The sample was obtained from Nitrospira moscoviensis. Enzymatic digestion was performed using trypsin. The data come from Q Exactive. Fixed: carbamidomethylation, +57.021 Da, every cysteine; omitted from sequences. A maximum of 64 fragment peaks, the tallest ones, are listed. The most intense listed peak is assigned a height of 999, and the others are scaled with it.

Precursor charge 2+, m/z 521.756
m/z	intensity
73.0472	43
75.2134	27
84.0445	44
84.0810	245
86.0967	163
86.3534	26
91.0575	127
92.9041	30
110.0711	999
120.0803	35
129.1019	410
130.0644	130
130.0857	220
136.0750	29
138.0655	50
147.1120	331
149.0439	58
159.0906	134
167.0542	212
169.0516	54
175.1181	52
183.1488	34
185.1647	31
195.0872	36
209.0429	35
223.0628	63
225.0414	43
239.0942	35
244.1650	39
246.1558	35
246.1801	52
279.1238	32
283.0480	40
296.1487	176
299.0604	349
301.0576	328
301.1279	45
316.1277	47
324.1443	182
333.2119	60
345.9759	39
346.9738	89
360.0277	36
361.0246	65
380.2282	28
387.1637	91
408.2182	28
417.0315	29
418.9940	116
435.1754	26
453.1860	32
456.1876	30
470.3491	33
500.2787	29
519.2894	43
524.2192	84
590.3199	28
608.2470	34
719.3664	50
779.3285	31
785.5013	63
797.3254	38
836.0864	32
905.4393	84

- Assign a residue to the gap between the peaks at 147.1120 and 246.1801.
  The residue mass of valine (V) is 99.0684, which matches the gap of 99.0681.

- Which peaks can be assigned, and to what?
  147.1120 y1 +K, 246.1801 y2 +V, 333.2119 y3 +S, 519.2894 y4 +W, 590.3199 y5 +A, 719.3664 y6 +E, 905.4393 y7 +W, 324.1443 b2 +HW, 453.1860 b3 +E, 524.2192 b4 +A, 797.3254 b6 +WS, 129.1019 y1-H2O, 130.0857 y1-NH3, 435.1754 b3-H2O, 779.3285 b6-H2O, 296.1487 a2, 316.1277 internal-WE, 387.1637 internal-WEA, 84.0445 imm E-H2O, 84.0810 imm K-NH3, 110.0711 imm H, 159.0906 imm W

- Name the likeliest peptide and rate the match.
  #1 HWEAWSVK (confidence 0.99)

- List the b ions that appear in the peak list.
  b2, b3, b4 and b6.